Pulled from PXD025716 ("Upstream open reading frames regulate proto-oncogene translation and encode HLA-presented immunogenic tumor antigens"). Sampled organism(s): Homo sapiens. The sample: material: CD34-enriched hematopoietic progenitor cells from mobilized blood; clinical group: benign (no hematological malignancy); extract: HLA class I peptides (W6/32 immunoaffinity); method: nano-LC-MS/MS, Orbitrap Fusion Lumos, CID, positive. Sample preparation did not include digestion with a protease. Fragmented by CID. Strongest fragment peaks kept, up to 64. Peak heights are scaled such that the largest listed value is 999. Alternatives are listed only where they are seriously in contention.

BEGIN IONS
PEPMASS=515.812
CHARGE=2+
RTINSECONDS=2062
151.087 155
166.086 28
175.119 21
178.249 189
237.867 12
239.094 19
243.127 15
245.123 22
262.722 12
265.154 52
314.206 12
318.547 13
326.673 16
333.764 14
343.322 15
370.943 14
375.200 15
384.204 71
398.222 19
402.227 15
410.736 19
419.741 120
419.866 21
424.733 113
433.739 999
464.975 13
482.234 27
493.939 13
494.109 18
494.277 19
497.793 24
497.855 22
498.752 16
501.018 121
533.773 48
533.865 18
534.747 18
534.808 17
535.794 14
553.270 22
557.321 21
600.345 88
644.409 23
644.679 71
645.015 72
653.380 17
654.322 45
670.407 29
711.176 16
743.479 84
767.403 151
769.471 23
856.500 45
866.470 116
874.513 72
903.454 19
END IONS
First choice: RMVAVLVSR - very likely
Chemical formula: C44H83N15O11S | Theoretical neutral mass: 1029.6117 Da | Cleavages seen: 7 of 8 | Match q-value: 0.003 | Source protein: Protein YIPF3 (YIPF3, Q9GZM5) | Protein positions: 259-267 | Protein's organism: Homo sapiens | Observed mass: 1029.609 Da
Peak labels:
175.119  y1
644.409  y6
743.479  y7
874.513  y8
557.321  b5
670.407  b6
769.471  b7
856.500  b8
245.123  y2-NH3
653.380  b6-NH3